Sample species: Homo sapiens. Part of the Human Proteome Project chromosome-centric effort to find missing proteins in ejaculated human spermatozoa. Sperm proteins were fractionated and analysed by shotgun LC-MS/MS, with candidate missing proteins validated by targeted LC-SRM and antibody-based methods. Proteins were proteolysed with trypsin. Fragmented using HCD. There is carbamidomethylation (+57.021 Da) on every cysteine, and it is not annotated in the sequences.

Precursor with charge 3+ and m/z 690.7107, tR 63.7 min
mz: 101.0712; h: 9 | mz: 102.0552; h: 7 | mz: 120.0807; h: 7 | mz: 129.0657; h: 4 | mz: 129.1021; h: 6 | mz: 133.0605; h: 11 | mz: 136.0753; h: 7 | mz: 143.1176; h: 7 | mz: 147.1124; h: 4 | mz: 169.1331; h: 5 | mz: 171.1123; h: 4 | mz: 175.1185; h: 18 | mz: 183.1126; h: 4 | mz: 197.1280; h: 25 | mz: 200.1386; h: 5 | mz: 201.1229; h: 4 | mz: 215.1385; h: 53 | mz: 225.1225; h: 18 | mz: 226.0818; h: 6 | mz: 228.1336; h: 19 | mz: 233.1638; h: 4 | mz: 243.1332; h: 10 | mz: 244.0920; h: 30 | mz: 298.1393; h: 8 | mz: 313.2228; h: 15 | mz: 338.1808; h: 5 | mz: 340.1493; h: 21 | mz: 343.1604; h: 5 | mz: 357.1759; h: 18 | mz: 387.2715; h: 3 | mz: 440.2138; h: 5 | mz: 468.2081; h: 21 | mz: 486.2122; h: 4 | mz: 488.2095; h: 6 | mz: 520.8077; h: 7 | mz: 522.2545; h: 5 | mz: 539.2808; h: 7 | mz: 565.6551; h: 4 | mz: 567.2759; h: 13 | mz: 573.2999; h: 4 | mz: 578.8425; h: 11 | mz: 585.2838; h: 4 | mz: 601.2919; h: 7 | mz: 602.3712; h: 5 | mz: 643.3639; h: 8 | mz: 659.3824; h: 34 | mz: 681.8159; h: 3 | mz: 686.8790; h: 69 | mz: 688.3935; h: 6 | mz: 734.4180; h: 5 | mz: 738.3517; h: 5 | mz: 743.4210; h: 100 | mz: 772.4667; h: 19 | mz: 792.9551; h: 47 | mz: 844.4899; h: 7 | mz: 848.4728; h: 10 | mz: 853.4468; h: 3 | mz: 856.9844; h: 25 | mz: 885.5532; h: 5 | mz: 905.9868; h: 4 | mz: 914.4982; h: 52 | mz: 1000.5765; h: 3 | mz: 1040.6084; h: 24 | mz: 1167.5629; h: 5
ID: ELDQVISERDILGSQLVR, probability 0.99
Mods: none; Chemical formula: C88H152N26O31; Error: -0.7 ppm; Intensity explained: 77%; Bond coverage: 13 of 17; Protein match: Cilia- and flagella-associated protein 58 (CFAP58, Q5T655); Measured neutral mass: 2069.110 Da; Stretches of unproven order: E1-L2, G13-Q15, L16-V17
Labelled peaks:
y13++: 743.4210
y12++: 686.8790
a2: 215.1385
y16++: 914.4982
y14++: 792.9551
y6: 659.3824
int(DQ): 244.0920
y15++: 856.9844
b3-H2O: 340.1493
b4-H2O: 468.2081
y7: 772.4667
int(QV): 228.1336
int(LDQ): 357.1759
b2-H2O: 225.1225
y1: 175.1185
b5-H2O: 567.2759
y10++: 578.8425
b2: 243.1332
y15-NH3++: 848.4728
imm Q: 101.0712
y11++: 643.3639
a1: 102.0552
int(LG-CO): 143.1176
int(SERD): 488.2095
int(QV-CO): 200.1386
y13-H2O++: 734.4180
int(DQV): 343.1604
b10-H2O: 1167.5629
y8: 885.5532
int(IS): 201.1229
y16-NH3++: 905.9868
b5: 585.2838
int(LG): 171.1123
int(IS-H2O): 183.1126
y3: 387.2715
y9: 1000.5765